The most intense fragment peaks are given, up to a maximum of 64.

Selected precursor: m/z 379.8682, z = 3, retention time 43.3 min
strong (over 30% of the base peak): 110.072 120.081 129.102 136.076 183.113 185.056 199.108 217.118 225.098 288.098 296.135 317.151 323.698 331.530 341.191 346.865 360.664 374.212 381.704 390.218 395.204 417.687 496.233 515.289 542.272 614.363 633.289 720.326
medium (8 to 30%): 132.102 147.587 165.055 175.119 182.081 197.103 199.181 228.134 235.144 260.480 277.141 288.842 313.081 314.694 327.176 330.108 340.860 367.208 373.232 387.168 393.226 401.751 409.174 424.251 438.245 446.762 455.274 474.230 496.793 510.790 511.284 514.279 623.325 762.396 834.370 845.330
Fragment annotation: 132.10 (y1), 136.08 (Imm-Y), 314.69 (y5-H2O²⁺), 323.70 (y5²⁺), 373.23 (y6²⁺)
Possible peptides:
- DNYVRETKL	probable
Formula: C49H80N14O17
Explained intensity: 9%
Backbone bonds with an ion: 3 of 8
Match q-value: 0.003
Species: Homo sapiens
Order not shown by the fragments: D1-Y3, R5-K8

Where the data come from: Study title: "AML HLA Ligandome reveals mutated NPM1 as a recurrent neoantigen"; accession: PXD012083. Origin (species): Homo sapiens. The study profiles HLA class I and class II (HLA-DR) ligandomes of primary acute myeloid leukemia tumor samples and two AML cell lines to look for endogenous neoantigens from recurrent shared mutations such as NPM1. Thirteen patient PBMC samples were each measured three times with complementary acquisition methods on an Orbitrap Elite, and the cell lines were measured on a Fusion Lumos. The sample: clinical group: acute myeloid leukemia; extract: HLA-bound peptides (immunoprecipitation). The samples were not digested with a protease. The technique used to fragment the peptides was HCD.